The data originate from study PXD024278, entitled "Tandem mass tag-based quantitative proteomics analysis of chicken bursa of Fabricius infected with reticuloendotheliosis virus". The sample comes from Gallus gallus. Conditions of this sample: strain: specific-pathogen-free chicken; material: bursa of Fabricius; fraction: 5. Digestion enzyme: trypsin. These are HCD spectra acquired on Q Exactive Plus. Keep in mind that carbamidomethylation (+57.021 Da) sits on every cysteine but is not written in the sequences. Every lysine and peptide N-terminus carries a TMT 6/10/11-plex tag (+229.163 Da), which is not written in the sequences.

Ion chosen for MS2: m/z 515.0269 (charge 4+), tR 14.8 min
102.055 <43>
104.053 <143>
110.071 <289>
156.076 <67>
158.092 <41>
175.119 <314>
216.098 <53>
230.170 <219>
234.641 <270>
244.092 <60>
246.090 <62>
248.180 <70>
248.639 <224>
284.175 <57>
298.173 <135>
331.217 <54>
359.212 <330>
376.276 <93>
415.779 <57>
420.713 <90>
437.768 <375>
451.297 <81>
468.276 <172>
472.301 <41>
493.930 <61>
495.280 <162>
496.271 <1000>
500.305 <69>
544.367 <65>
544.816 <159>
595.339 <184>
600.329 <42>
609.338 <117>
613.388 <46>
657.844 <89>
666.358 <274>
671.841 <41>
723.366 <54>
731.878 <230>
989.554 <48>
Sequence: EHVMNEVDINKDR (confidence 0.99)
Formula: C81[13C]8H147N23[15N]2O28S; Precursor mass error: +0.4 ppm; Bonds covered: 9 of 12; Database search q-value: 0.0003; Measured neutral mass: 2056.078 Da; Order not fixed by the main ion series: I9-D12
Matched peaks:
- 102.06: E immonium
- 104.05: M immonium
- 110.07: H immonium
- 158.09: y1-NH3
- 175.12: y1
- 216.10: internal-NE-CO
- 230.17: cleaved tag
- 244.09: internal-NE
- 246.09: internal-MN
- 248.64: b2 2+
- 298.17: b3 2+
- 331.22: a1
- 359.21: b1
- 420.71: b5 2+
- 437.77: y5 2+
- 468.28: a2
- 495.28: y6 2+
- 496.27: b2
- 544.82: y7 2+
- 595.34: b3
- 600.33: y8-H2O 2+
- 609.34: y8 2+
- 657.84: y9-NH3 2+
- 666.36: y9 2+
- 723.37: y10-NH3 2+
- 731.88: y10 2+
- 989.55: y6